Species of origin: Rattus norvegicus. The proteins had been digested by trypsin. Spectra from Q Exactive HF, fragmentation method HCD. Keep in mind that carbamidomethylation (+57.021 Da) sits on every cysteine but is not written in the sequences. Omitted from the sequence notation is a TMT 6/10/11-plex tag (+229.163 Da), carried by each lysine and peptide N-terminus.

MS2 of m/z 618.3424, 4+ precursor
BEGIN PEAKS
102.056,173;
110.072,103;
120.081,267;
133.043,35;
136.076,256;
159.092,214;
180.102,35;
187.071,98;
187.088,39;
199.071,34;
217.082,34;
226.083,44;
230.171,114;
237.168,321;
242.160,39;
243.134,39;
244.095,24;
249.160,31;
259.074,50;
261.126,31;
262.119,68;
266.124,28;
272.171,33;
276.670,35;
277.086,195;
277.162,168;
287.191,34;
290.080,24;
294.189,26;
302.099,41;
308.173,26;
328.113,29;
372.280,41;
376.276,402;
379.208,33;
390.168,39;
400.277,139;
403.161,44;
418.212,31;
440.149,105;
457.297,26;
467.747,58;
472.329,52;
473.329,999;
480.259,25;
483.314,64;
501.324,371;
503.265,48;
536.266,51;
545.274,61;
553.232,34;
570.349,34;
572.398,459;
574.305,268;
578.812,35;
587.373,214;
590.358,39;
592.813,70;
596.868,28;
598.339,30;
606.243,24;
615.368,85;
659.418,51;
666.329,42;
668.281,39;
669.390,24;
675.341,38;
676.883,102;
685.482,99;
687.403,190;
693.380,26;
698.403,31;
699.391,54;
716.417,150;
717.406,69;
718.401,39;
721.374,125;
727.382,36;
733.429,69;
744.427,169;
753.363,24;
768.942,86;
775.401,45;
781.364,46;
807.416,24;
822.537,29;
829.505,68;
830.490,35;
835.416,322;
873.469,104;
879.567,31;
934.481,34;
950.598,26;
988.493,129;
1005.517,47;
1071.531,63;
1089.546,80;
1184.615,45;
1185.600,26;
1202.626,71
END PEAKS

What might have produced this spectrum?
1. ESGAFNVALCELAGHLPVK	90%
2. ESGAFNVALCELAGHLVPK	10%

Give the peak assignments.
376.276 → y1
572.398 → y3
685.482 → y4
822.537 → y5
879.567 → y6
950.598 → y7
596.868 → y9^2
676.883 → y10^2
733.429 → y11^2
768.942 → y12^2
503.265 → b3
574.305 → b4
721.374 → b5
835.416 → b6
934.481 → b7
1005.517 → b8
988.493 → b8-17
693.380 → a5
807.416 → a6
266.124 → internal-AGH
308.173 → internal-GHL
379.208 → internal-LAGH
102.056 → imm E
110.072 → imm H
120.081 → imm F
133.043 → imm C(cam)
230.171 → cleaved tag
Probable co-eluting peptide: GITWGEDTLM[Oxidation]EYLENPK/4 at m/z 618.32, with b2 400.277, y2 473.329, b3 501.324, y3 587.373, b4 687.403, y4 716.417, b5 744.427, y5 829.505, b6 873.469, b8 1089.546, b9 1202.626